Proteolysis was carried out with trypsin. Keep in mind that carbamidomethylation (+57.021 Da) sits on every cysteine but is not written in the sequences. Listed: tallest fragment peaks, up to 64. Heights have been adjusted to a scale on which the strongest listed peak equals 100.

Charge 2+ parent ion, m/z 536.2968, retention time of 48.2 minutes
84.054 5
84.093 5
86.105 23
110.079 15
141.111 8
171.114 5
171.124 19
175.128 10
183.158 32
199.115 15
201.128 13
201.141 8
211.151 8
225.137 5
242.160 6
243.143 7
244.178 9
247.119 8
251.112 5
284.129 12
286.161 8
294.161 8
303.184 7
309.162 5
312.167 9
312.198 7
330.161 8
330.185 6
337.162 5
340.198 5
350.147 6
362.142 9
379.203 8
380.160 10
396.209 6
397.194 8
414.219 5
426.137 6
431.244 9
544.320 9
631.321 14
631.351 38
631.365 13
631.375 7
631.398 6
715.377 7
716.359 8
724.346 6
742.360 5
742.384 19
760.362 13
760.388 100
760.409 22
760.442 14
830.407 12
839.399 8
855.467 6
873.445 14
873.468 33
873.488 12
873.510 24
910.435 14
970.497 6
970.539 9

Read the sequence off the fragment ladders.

Precursor m/z 536.2968 at 2+ works out to 1070.579 Da neutral mass.

y-ion series, C-terminus onward, starting at 19.018 (water plus a proton):
y ion 431.244: +412.226 = a gap of unknown composition
y ion 544.320: +113.076 = L/I
y ion 631.351: +87.031 = S
y ion 760.388: +129.037 = E
y ion 873.488: +113.100 = L/I
y ion 970.539: +97.051 = P
From the last y ion to the whole peptide (MH+): 101.05 = T

These singly charged ions give only part of the sequence: TPLESL{412.226}. Leu and Ile weigh the same, so both are written L.

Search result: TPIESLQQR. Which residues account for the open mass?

412.226 = QQR (calculated 412.218)
Whole peptide: calculated 1070.572 Da, measured 1070.579.

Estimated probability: 0.99
Annotation: a2+ 171.11, y3+ 431.24, y4+ 544.32, y5+ 631.35, y6-H2O+ 742.38, y6+ 760.39, y7-H2O+ 855.47, y7+ 873.49, y8+ 970.54